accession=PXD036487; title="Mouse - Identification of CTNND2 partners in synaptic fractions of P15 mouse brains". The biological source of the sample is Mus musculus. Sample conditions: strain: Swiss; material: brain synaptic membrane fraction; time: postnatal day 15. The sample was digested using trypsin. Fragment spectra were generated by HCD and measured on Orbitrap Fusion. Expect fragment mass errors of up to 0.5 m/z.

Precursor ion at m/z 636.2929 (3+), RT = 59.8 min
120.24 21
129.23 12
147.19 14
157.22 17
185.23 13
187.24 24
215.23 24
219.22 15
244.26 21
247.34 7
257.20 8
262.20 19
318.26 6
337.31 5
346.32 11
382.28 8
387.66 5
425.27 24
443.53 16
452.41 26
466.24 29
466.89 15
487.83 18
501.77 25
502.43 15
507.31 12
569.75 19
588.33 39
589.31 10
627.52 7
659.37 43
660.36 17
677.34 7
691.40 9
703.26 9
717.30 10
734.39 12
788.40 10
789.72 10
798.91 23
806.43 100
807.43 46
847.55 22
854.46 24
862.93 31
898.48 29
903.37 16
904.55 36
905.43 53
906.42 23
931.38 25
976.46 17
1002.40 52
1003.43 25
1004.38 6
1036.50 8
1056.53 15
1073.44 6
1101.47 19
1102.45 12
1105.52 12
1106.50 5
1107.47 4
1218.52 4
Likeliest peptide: VDMRDGQEAVFAYYDK, probability 0.99
Chemical formula: C84H123N21O28S
Monoisotopic mass: 1905.8567 Da
Bonds covered: 13 of 15
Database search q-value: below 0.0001
Observed mass: 1905.857 Da
Residues the ladder does not order: D5-Q7
Fragment assignments: y1 = 147.19, y2 = 262.20, y3 = 425.27, y4 = 588.33, y5 = 659.37, y6 = 806.43, y7 = 905.43, y8 = 976.46, y9 = 1105.52, y12++ = 703.26, y15++ = 904.55, b2 = 215.23, b3 = 346.32, b8 = 931.38, b8++ = 466.24, b9 = 1002.40, b9++ = 501.77, b10 = 1101.47, y1-H2O = 129.23, y2-H2O = 244.26, y6-H2O = 788.40, a2 = 187.24, a3 = 318.26, imm(F) = 120.24, y4 iso1 = 589.31, y6 iso1 = 807.43, y7 iso1 = 906.42, b9 iso1 = 1003.43, b10 iso1 = 1102.45, y9 iso1 = 1106.50